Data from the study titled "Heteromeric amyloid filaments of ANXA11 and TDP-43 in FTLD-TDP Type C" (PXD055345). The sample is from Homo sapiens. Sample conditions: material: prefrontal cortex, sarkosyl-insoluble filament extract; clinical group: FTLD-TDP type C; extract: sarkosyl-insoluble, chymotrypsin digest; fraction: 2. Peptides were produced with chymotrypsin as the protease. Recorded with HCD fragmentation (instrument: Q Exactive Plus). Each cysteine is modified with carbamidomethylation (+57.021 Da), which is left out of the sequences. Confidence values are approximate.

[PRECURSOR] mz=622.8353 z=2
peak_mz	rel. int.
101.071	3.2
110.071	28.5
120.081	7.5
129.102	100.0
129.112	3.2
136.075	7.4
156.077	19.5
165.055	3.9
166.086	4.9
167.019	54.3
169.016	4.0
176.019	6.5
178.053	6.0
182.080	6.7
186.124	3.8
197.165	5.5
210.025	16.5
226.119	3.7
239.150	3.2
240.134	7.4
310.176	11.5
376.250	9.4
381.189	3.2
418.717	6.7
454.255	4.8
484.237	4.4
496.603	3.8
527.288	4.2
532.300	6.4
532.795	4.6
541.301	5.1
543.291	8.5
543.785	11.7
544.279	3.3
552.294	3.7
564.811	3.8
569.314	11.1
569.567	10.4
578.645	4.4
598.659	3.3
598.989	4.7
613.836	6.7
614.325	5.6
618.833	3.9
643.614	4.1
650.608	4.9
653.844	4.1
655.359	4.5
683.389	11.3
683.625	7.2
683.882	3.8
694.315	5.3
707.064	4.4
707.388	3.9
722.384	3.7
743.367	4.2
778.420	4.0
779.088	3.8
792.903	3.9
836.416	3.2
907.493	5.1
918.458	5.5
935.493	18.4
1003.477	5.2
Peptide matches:
- KLLDHDNVKY	near certain, 99%
Modifications: none
Elemental formula: C56H89N15O17
Error: -0.0 ppm
Explained intensity: 22%
Cleavages seen: 5 of 9
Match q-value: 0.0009
Protein's organism: Homo sapiens
Measured neutral mass: 1243.656 Da
Specificity: one end was not made by the enzyme
Order taken from the database: K1-L2, L3-D6
What each peak is: 182.080 y(1) +Y, 310.176 y(2) +K, 1003.477 y(8), 722.384 b(6), 836.416 b(7) +N, 418.717 b(7)(2+), 935.493 b(8) +V, 532.300 b(9)(2+) +K, 918.458 b(8)-NH3, 907.493 a(8), 613.836 precursor-H2O(2+), 614.325 precursor-NH3(2+), 110.071 imm(H), 136.075 imm(Y)